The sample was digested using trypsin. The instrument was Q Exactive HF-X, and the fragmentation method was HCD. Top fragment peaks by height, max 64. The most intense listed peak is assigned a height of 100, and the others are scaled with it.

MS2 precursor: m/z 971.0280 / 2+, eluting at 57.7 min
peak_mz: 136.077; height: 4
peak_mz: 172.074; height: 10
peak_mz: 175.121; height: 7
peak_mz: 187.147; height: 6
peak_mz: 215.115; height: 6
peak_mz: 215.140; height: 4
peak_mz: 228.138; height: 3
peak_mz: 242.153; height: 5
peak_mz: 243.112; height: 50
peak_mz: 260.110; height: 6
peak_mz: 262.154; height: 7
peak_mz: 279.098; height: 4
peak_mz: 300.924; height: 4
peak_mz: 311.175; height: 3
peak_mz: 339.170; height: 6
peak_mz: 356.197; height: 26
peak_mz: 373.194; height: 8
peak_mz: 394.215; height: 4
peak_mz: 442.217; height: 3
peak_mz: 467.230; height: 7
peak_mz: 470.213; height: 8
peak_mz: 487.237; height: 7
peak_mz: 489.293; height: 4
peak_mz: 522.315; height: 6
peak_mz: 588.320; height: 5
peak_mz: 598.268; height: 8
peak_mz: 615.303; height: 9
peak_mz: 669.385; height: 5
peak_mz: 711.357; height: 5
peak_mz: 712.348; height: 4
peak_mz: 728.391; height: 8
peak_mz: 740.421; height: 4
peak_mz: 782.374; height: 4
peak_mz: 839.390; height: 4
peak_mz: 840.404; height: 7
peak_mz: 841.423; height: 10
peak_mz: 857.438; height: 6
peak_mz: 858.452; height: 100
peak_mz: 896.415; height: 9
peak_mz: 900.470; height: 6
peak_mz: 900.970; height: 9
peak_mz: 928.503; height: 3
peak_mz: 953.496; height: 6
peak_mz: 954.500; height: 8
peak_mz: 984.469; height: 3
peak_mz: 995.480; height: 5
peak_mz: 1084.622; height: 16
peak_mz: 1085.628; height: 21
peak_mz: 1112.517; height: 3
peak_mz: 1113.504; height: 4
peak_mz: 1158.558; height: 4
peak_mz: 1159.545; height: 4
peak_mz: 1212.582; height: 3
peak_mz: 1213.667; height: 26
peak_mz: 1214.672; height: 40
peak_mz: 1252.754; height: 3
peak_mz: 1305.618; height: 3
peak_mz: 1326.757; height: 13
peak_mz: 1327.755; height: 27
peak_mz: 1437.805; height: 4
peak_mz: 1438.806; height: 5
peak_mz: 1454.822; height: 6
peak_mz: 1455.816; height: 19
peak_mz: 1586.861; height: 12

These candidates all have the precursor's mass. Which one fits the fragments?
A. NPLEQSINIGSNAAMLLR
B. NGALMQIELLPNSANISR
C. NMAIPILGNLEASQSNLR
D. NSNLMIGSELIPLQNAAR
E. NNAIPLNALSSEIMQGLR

Answer B: NGALMQIELLPNSANISR. Looking at matched b and y ions, we get 1 for A, 12 for B, 1 for C, 1 for D and 1 for E.

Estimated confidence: 99%
What each peak is: 172.07 = b2+; 175.12 = y1+; 215.12 = a3+; 228.14 = int(NI); 242.15 = int(QI); 243.11 = b3+; 260.11 = int(MQ); 262.15 = y2+; 339.17 = b4-NH3+; 356.20 = b4+; 373.19 = int(LMQ); 470.21 = b5-NH3+; 487.24 = b5+; 598.27 = b6-NH3+; 615.30 = b6+; 711.36 = b7-NH3+; 728.39 = b7+; 840.40 = b8-NH3+; 841.42 = y8-NH3+; 858.45 = y8+; 1084.62 = y10+; 1085.63 = y10+ iso1; 1213.67 = y11+; 1326.76 = y12+; 1454.82 = y13+